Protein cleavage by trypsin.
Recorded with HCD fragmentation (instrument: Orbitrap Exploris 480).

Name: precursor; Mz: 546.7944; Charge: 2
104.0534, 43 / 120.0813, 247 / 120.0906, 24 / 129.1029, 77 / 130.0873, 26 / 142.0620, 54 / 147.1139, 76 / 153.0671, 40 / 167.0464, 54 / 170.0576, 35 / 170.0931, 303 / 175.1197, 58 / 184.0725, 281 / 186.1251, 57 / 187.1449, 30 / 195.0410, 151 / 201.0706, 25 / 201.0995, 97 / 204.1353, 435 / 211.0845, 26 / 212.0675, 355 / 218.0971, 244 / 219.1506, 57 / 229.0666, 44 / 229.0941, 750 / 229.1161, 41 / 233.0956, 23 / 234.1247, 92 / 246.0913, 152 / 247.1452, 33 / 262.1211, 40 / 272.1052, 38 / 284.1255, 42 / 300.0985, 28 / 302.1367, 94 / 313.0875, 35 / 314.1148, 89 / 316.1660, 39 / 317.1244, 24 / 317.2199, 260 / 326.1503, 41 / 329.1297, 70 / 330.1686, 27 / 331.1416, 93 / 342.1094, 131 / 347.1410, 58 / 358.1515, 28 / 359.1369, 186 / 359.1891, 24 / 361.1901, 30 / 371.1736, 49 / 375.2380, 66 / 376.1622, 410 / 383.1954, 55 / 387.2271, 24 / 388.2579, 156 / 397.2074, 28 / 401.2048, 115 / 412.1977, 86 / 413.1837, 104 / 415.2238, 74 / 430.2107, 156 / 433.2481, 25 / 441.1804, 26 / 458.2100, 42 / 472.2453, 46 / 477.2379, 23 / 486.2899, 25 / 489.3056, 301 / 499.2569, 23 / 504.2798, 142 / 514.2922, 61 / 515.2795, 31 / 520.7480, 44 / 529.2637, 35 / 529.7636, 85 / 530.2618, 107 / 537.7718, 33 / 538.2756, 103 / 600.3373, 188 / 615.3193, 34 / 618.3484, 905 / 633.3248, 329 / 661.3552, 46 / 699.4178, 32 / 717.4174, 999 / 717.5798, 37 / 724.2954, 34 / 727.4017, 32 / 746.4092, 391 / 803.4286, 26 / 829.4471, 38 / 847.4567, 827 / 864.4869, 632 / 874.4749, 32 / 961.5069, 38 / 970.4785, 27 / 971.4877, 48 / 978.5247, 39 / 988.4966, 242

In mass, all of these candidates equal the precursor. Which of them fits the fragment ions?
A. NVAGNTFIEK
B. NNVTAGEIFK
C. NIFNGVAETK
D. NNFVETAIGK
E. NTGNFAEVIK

NNFVETAIGK, candidate D.

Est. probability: 99%
Fragment matches:
147.1139: y1
204.1353: y2
317.2199: y3
388.2579: y4
489.3056: y5
618.3484: y6
717.4174: y7
864.4869: y8
978.5247: y9
229.0941: b2
376.1622: b3
129.1029: y1-18
130.0873: y1-17
186.1251: y2-18
600.3373: y6-18
847.4567: y8-17
961.5069: y9-17
211.0845: b2-18
212.0675: b2-17
358.1515: b3-18
359.1369: b3-17
458.2100: b4-17
201.0995: a2
538.2756: p-17^2
219.1506: FV-28 internal
234.1247: NF-28 internal
247.1452: FV internal
262.1211: NF internal
284.1255: ETA-18 internal
302.1367: ETA internal
330.1686: VET internal
361.1901: NFV internal
401.2048: VETA internal
415.2238: ETAI internal
477.2379: FVET internal
120.0813: imm(F)
Further peaks fit a co-eluting peptide: NMTLEELSR (2+), giving y1 175.1197, b2 246.0913, b3 347.1410, y3 375.2380, y4 504.2798, y5 633.3248, y6 746.4092